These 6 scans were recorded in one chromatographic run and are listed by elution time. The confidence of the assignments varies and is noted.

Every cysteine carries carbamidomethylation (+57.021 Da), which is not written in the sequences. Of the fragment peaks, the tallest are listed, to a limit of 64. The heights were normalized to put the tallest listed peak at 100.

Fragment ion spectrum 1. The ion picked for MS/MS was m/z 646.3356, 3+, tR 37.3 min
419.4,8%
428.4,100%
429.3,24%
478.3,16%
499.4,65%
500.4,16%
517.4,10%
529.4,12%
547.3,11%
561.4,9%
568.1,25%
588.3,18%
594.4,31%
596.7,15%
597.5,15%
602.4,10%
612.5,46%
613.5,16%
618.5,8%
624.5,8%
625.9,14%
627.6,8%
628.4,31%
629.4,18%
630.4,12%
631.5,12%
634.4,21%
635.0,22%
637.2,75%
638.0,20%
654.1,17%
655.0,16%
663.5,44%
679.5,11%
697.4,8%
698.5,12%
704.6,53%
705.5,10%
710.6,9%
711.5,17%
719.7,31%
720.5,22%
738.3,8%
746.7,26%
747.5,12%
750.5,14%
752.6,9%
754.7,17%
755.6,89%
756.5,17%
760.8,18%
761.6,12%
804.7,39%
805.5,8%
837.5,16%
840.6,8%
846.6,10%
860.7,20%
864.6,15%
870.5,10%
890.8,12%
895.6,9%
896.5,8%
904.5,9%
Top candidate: no reliable match

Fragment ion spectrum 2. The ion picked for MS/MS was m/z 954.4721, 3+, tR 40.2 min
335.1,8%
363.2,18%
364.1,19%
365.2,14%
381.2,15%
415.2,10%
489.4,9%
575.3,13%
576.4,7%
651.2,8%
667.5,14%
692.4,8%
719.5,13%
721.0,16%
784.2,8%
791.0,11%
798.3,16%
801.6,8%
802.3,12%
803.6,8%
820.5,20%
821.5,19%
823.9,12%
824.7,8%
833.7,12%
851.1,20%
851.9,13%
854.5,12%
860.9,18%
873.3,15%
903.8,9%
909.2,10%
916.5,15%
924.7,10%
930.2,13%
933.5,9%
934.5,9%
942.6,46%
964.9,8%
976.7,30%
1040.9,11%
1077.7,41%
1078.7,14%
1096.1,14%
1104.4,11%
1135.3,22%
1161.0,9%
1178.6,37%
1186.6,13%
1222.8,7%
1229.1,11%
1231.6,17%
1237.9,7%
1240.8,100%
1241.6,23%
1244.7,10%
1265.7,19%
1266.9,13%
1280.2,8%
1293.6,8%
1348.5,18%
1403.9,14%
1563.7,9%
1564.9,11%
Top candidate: no reliable match

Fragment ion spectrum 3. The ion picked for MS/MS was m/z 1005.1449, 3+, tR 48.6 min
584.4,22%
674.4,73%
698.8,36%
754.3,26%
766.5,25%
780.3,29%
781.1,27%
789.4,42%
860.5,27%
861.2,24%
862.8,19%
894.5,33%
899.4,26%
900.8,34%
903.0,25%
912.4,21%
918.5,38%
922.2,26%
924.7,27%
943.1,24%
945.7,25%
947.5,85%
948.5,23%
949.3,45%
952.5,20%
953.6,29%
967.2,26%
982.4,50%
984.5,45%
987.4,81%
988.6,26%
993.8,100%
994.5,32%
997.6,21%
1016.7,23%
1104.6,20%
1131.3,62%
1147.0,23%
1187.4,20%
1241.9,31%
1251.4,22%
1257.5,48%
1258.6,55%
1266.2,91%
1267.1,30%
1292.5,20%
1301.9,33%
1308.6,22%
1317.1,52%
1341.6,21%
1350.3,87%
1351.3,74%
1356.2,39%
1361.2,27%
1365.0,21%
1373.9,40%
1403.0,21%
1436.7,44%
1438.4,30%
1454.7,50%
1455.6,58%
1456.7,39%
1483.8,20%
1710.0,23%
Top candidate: DGAAPTQIYSVGMPSHGVQAVSADGNEQAR (0.90)
Monoisotopic mass: 3012.3996 Da
Precursor mass error: +4.4 ppm
Fragment matches:
674.4: y_6
789.4: y_7
860.5: y_8
947.5: y_9
1187.4: y_23^2
1251.4: y_24^2
1301.9: y_25^2
1350.3: y_26^2
900.8: y_26^3
967.2: y_29^3
754.3: b_8
949.3: b_19^2
984.5: b_20^2
899.4: b_9-18
948.5: y_9 M+1

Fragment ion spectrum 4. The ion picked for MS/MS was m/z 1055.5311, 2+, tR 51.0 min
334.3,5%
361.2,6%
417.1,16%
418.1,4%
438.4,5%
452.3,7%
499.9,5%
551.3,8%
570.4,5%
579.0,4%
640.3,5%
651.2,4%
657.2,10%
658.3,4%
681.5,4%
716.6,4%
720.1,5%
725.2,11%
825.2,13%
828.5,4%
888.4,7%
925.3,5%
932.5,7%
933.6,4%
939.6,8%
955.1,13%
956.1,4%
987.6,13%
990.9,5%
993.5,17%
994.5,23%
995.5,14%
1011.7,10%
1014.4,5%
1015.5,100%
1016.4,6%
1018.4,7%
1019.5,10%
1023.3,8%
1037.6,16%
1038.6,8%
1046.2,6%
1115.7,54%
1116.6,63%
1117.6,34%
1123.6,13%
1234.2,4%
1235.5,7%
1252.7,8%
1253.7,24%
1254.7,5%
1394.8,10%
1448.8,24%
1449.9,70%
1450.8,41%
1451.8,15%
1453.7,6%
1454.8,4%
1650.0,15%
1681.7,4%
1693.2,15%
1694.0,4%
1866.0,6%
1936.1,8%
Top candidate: (pyro)-QQIILHGDVPSPANPPAGCR (0.55)
Fragment matches:
657.2: y_6
939.6: y_9
1123.6: y_11
1394.8: y_14
716.6: b_6
888.4: b_8
987.6: b_9
1453.7: b_14
1936.1: b_19
640.3: y_6-17
438.4: a_4
551.3: a_5
658.3: y_6 M+1
1454.8: b_14 M+1

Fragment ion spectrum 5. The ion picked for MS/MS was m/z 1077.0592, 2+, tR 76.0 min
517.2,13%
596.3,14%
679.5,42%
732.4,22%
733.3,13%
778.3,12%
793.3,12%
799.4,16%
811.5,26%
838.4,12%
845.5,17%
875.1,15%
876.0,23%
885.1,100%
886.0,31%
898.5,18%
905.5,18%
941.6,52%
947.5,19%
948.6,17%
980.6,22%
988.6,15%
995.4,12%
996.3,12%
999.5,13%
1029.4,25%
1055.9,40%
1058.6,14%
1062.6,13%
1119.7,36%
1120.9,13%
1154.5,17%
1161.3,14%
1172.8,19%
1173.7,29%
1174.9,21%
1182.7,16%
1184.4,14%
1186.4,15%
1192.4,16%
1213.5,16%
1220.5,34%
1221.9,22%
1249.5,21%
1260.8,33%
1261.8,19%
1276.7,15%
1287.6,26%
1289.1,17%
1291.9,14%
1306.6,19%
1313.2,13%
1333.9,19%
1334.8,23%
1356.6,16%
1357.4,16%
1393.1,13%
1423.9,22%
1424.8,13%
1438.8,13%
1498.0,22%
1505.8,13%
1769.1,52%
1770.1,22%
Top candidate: SALLPTM(ox)YSPEALDLFAGIK (0.45)
Fragment matches:
1173.7: y_11
1260.8: y_12
1423.9: y_13
1769.1: y_16
885.1: y_16^2
941.6: y_17^2
980.6: b_9
1505.8: b_14
1174.9: y_11 M+1
1261.8: y_12 M+1
1424.8: y_13 M+1
1770.1: y_16 M+1

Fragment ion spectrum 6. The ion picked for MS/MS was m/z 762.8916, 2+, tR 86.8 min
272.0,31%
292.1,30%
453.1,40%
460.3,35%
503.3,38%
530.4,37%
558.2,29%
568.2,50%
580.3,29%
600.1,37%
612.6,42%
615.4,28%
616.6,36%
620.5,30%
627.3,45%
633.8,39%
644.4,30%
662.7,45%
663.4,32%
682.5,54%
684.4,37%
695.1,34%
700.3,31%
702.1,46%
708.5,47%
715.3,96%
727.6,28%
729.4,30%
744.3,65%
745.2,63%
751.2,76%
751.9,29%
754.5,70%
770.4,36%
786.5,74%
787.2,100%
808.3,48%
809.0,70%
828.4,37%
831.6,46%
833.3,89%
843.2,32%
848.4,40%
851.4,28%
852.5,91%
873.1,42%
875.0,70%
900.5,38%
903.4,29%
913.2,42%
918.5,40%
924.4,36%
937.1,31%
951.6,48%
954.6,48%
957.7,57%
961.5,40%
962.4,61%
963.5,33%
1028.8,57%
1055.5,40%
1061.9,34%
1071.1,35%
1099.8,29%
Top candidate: not identified

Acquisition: Sample source (organism): Cutibacterium granulosum DSM 20700. Cleavage enzyme: trypsin. Which instrument and fragmentation? Orbitrap Fusion Lumos and CID. Fragment masses are of low resolution, good to about 0.5 m/z.